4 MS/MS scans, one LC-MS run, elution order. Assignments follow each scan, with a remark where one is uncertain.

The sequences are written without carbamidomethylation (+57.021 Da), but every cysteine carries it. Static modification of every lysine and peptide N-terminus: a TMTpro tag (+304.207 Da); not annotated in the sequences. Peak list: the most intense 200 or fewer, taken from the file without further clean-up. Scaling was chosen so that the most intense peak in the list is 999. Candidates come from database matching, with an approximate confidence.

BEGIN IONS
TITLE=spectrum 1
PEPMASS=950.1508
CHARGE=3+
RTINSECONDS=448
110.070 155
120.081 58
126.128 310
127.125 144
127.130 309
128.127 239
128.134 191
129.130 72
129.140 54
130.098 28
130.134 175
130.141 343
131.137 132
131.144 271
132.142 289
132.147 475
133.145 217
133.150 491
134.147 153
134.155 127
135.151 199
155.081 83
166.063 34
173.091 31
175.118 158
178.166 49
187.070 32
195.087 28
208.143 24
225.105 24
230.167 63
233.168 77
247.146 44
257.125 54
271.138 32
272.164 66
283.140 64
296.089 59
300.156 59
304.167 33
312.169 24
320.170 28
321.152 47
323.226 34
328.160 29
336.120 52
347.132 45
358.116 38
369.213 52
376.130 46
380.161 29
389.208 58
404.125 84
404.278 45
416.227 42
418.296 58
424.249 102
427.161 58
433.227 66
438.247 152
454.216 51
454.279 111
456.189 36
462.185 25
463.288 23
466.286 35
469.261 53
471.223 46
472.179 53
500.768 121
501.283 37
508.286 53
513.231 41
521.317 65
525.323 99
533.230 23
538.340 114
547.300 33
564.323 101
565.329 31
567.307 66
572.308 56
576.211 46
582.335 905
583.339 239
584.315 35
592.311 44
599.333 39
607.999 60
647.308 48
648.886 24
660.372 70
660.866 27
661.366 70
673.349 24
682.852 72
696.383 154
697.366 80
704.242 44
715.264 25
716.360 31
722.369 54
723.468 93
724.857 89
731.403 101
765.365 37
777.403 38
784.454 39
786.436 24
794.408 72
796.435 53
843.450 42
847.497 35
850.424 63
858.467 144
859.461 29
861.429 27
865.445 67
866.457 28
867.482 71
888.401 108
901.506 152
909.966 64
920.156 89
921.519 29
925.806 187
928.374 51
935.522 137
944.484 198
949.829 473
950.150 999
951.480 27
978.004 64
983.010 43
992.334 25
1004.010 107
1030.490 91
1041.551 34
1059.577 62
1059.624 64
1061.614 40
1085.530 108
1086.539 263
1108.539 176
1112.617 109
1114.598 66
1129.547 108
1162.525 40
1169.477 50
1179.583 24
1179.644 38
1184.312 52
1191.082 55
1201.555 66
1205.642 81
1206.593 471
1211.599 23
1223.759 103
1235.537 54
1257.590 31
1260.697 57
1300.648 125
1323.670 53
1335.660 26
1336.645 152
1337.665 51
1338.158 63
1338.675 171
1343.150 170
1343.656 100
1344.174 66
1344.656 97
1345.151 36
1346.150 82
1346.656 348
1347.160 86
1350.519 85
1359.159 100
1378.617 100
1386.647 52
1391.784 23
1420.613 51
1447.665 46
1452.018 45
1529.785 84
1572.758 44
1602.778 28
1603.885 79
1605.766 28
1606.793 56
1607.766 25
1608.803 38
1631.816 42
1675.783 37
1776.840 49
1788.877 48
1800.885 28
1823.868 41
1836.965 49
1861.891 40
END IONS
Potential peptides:
  VADREPSFLAAQGN(+0.98)GYAPDGPPGVR isolated at M+2 85%
Fragment assignments: {"120.081": "imm. F", "126.128": "reporter ion", "127.125": "reporter ion", "127.130": "reporter ion", "128.127": "reporter ion", "128.134": "reporter ion", "129.130": "reporter ion", "129.140": "reporter ion", "130.134": "reporter ion", "130.141": "reporter ion", "131.137": "reporter ion", "131.144": "reporter ion", "132.142": "reporter ion", "132.147": "reporter ion", "133.145": "reporter ion", "133.150": "reporter ion", "134.147": "reporter ion", "134.155": "reporter ion", "135.151": "reporter ion", "175.118": "y1", "257.125": "AQG internal", "271.138": "AAQ internal", "328.160": "AAQG internal", "336.120": "N(+0.98)GY internal", "404.278": "b1", "433.227": "y9^2", "438.247": "b5^2", "508.286": "y5-NH3", "525.323": "y5", "582.335": "y6", "583.339": "y6 M+1", "660.372": "b9^2", "697.366": "y7", "731.403": "b11^2", "786.436": "b12-H2O^2", "794.408": "y8", "858.467": "b5-NH3", "865.445": "y9", "909.966": "b15^2", "1041.551": "b7-H2O", "1059.577": "b7", "1085.530": "y11", "1086.539": "y11 M+1", "1201.555": "b21-NH3^2", "1257.590": "y13", "1336.645": "b24^2", "1800.885": "b15-H2O"}

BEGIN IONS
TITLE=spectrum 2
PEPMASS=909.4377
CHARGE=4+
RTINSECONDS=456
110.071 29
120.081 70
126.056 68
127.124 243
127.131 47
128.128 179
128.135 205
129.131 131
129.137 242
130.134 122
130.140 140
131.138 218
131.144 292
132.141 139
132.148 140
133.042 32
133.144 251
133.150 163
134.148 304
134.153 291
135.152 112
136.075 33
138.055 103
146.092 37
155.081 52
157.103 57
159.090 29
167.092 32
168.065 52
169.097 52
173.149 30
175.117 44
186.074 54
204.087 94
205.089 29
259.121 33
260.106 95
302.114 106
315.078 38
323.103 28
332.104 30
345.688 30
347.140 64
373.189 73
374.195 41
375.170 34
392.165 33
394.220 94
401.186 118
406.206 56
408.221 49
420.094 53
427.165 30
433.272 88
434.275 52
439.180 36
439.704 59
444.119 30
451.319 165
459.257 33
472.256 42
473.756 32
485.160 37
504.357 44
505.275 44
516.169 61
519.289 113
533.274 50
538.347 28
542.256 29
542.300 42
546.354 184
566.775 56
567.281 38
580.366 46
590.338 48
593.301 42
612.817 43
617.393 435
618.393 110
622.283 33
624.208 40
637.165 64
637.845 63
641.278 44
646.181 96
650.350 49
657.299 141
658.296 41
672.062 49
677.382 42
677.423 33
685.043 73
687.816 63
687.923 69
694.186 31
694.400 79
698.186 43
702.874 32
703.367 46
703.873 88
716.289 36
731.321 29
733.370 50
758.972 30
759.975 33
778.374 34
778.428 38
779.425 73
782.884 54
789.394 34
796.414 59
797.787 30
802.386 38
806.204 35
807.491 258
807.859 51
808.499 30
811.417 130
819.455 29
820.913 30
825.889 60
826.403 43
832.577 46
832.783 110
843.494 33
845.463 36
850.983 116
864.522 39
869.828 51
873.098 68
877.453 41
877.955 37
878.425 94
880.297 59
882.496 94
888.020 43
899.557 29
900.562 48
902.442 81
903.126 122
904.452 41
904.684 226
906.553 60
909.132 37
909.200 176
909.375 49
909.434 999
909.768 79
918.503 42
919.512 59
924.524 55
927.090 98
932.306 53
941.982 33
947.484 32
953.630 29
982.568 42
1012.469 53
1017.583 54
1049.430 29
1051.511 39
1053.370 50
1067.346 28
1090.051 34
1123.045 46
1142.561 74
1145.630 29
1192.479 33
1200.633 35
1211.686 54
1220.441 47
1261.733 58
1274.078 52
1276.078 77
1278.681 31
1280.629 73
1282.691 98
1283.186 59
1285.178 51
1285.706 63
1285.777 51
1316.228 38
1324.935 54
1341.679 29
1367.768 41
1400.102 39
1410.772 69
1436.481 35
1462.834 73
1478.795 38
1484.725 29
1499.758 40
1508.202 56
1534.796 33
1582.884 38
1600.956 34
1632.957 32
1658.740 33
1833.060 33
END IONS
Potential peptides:
  QLAP(+15.99)GMVQQMQSVCSDCNGEGEVINEK isolated at M+2 75%
  QLAPGM(+15.99)VQQMQSVCSDCNGEGEVINEK isolated at M+2 15%
Fragment assignments (first sequence): {"127.124": "reporter ion", "127.131": "reporter ion", "128.128": "reporter ion", "128.135": "reporter ion", "129.131": "reporter ion", "129.137": "reporter ion", "130.134": "reporter ion", "130.140": "reporter ion", "131.138": "reporter ion", "131.144": "reporter ion", "132.141": "reporter ion", "132.148": "reporter ion", "133.042": "imm. C(cam)", "133.144": "reporter ion", "133.150": "reporter ion", "134.148": "reporter ion", "134.153": "reporter ion", "135.152": "reporter ion", "302.114": "P(+15.99)GM internal", "332.104": "CNG internal", "347.140": "MQS internal", "401.186": "P(+15.99)GMV internal", "433.272": "b1", "434.275": "b1 M+1", "451.319": "y1", "546.354": "b2", "580.366": "y2", "617.393": "b3", "618.393": "b3 M+1", "657.299": "P(+15.99)GMVQQ internal", "658.296": "P(+15.99)GMVQQ internal M+1", "677.382": "y3-NH3", "694.400": "y3", "807.491": "y4", "808.499": "y4 M+1", "825.889": "y12-NH3^2", "904.452": "parent-H2O^4", "904.684": "parent-NH3^4", "906.553": "y5", "918.503": "b6", "919.512": "b6 M+1", "1017.583": "b7", "1145.630": "b8", "1278.681": "y9"}

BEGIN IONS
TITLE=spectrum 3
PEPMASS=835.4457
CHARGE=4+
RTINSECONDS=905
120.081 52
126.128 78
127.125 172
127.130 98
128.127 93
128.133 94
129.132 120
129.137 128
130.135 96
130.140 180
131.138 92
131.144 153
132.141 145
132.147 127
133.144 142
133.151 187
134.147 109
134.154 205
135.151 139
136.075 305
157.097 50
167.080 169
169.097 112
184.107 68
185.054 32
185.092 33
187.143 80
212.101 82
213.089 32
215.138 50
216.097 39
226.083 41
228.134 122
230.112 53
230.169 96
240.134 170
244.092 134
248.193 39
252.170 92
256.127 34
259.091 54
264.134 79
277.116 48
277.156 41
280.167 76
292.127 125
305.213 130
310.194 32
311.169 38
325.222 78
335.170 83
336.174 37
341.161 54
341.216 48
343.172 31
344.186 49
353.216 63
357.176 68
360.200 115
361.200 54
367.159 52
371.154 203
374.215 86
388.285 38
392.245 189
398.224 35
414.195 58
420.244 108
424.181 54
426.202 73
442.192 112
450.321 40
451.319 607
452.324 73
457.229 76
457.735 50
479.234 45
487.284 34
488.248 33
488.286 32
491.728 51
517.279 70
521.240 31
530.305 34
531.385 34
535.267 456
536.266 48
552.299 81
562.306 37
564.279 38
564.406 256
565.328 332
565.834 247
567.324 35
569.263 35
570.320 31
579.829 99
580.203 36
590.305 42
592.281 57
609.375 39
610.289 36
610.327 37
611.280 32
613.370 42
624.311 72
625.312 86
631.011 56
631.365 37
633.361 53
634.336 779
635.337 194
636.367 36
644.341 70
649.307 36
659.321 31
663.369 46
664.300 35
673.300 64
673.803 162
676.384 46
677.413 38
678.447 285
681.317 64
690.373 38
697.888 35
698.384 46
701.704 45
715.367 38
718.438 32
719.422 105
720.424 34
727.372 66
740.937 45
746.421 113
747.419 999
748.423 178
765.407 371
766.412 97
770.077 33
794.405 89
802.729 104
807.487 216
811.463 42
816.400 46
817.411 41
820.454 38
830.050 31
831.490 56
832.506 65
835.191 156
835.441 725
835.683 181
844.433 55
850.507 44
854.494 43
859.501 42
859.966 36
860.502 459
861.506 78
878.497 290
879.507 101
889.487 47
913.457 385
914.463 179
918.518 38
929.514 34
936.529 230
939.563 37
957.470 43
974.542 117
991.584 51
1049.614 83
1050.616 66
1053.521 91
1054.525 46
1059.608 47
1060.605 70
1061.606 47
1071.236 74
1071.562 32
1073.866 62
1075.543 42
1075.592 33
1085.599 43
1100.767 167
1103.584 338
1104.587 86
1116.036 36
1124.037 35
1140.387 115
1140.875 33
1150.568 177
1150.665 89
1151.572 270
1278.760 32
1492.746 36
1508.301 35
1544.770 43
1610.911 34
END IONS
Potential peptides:
  DDVILNEPSADAPAALYQTIEENIK isolated at M+1 99%
Fragment assignments: {"126.128": "reporter ion", "127.125": "reporter ion", "127.130": "reporter ion", "128.127": "reporter ion", "128.133": "reporter ion", "129.132": "reporter ion", "129.137": "reporter ion", "130.135": "reporter ion", "130.140": "reporter ion", "131.138": "reporter ion", "131.144": "reporter ion", "132.141": "reporter ion", "132.147": "reporter ion", "133.144": "reporter ion", "133.151": "reporter ion", "134.147": "reporter ion", "134.154": "reporter ion", "135.151": "reporter ion", "136.075": "imm. Y", "157.097": "PS-CO internal", "167.080": "PS-H2O internal", "169.097": "AP internal", "185.092": "PS internal", "187.143": "TI-CO internal", "212.101": "QT-H2O internal", "215.138": "TI internal", "216.097": "NE-CO internal", "226.083": "NE-H2O internal", "228.134": "LN internal", "230.112": "QT internal", "240.134": "APA internal", "244.092": "NE internal", "256.127": "PSA internal", "259.091": "EE internal", "264.134": "YQ-CO internal", "277.156": "LY internal", "292.127": "YQ internal", "305.213": "cleaved tag", "311.169": "APAA internal", "341.216": "ILN internal", "353.216": "PAAL internal", "357.176": "LNE internal", "371.154": "PSAD internal", "392.245": "a1", "420.244": "b1", "442.192": "PSADA internal", "451.319": "y1", "452.324": "y1 M+1", "535.267": "b2", "536.266": "b2 M+1", "564.406": "y2", "567.324": "y7-NH3^2", "634.336": "b3", "635.337": "b3 M+1", "644.341": "PAALYQ internal", "678.447": "y3", "719.422": "a4", "720.424": "a4 M+1", "747.419": "b4", "748.423": "b4 M+1", "807.487": "y4", "832.506": "a5", "835.191": "parent^4", "835.441": "parent^4 M+1", "860.502": "b5", "861.506": "b5 M+1", "918.518": "y5-H2O", "936.529": "y5", "974.542": "b6", "1049.614": "y6", "1050.616": "y6 M+1", "1075.592": "a7", "1103.584": "b7", "1104.587": "b7 M+1", "1150.665": "y7", "1544.770": "b12"}

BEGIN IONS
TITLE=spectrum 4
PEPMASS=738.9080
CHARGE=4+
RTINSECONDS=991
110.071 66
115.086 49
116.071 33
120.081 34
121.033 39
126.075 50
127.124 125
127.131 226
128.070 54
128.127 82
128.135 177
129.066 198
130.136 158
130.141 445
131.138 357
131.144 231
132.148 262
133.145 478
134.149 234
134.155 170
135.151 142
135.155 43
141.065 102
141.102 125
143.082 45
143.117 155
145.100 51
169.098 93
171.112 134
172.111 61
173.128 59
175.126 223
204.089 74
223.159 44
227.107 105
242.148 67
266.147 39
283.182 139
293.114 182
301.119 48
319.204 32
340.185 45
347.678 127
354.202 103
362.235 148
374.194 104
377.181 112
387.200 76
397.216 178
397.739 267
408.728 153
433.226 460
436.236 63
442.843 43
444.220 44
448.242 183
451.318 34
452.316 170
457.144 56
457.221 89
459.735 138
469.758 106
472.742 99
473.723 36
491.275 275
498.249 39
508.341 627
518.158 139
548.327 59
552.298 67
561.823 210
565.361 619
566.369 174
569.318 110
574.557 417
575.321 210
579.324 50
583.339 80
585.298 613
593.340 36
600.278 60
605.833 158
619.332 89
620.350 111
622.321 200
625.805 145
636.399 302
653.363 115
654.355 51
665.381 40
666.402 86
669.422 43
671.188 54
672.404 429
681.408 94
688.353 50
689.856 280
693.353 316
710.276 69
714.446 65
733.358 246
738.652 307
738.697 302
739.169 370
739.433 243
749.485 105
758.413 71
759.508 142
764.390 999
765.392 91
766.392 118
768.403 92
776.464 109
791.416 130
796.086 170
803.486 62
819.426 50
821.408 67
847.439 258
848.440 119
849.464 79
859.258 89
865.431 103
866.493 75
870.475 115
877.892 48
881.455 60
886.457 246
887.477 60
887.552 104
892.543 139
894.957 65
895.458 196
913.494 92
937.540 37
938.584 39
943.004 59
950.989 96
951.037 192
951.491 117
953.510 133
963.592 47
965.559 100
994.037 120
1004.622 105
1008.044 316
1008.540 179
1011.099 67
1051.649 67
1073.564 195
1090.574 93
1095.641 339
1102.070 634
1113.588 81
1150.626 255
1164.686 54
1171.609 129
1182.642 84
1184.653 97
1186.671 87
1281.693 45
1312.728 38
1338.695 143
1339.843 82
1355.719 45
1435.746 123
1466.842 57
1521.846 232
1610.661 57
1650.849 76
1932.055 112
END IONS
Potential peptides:
  GEMAATPAGFAQLTHLLMGLAGGK isolated at M+2 99%
Fragment assignments: {"110.071": "imm. H", "120.081": "imm. F", "127.124": "reporter ion", "127.131": "reporter ion", "128.127": "reporter ion", "128.135": "reporter ion", "130.136": "reporter ion", "130.141": "reporter ion", "131.138": "reporter ion", "131.144": "reporter ion", "132.148": "reporter ion", "133.145": "reporter ion", "134.149": "reporter ion", "134.155": "reporter ion", "135.151": "reporter ion", "135.155": "reporter ion", "242.148": "GLA internal", "283.182": "y3^2", "362.235": "b1", "444.220": "PAGFA internal", "451.318": "y1", "491.275": "b2", "508.341": "y2", "548.327": "y13^3", "565.361": "y3", "566.369": "y3 M+1", "622.321": "b3", "636.399": "y4", "693.353": "b4", "749.485": "y5", "764.390": "b5", "765.392": "b5 M+1", "766.392": "b5 M+2", "847.439": "b6-H2O", "848.440": "b6-H2O M+1", "865.431": "b6", "937.540": "y7", "950.989": "b16^2", "951.037": "y16-NH3^2", "951.491": "b16^2 M+1", "1650.849": "b14"}

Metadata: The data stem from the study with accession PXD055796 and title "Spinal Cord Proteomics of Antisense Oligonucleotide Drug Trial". Material from Homo sapiens was analysed. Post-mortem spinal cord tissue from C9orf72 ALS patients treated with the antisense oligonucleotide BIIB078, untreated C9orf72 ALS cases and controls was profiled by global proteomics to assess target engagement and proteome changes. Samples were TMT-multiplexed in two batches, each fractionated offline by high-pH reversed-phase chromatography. Recorded for this sample: run type: fraction series; material: spinal cord tissue; extract: high-pH reversed-phase peptide fraction; fraction: 60. The proteins were cleaved with trypsin. Instrument used: Orbitrap Astral. Fragmentation used: HCD.